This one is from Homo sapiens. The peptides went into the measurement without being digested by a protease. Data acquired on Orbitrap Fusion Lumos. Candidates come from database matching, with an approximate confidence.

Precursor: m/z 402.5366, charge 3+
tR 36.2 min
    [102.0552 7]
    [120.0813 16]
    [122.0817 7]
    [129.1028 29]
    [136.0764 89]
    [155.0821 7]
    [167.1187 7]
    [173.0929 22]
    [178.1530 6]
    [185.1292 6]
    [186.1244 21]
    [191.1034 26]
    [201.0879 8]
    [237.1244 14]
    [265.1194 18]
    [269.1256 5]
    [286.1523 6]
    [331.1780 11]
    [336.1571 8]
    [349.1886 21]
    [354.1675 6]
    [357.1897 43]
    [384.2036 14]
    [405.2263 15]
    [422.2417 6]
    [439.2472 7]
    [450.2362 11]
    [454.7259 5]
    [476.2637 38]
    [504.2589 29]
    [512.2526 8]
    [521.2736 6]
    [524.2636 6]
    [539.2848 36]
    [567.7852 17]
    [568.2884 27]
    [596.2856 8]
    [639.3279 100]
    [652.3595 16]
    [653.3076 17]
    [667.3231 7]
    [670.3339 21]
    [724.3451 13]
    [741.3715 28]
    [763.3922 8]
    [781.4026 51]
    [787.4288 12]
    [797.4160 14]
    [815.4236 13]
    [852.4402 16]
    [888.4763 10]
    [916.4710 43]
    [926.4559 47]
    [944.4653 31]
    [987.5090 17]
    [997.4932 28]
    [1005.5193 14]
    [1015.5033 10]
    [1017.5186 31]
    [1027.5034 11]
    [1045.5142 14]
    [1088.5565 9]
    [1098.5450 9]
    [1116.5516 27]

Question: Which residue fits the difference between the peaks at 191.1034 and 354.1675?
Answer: Measured gap 163.0641 versus residue mass 163.0633: a match to tyrosine (Y).

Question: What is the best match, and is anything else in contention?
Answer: AERFYGKYTA (prob. 0.99)

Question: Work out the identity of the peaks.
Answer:
m/z 102.0552: imm(E)
m/z 120.0813: imm(F)
m/z 136.0764: imm(Y)
m/z 173.0929: a2
m/z 191.1034: y2
m/z 201.0879: b2
m/z 336.1571: y3-H2O
m/z 349.1886: int YGK
m/z 354.1675: y3
m/z 357.1897: b3
m/z 450.2362: int GKYT
m/z 476.2637: a4
m/z 504.2589: b4
m/z 512.2526: int YGKY
m/z 521.2736: y5-H2O
m/z 524.2636: int RFYG
m/z 539.2848: y5
m/z 567.7852: y9 2+
m/z 596.2856: int ERFY
m/z 639.3279: a5
m/z 667.3231: b5
m/z 724.3451: b6
m/z 852.4402: b7
m/z 987.5090: y8-H2O
m/z 997.4932: b8-H2O
m/z 1005.5193: y8
m/z 1015.5033: b8
m/z 1088.5565: a9
m/z 1098.5450: b9-H2O
m/z 1116.5516: b9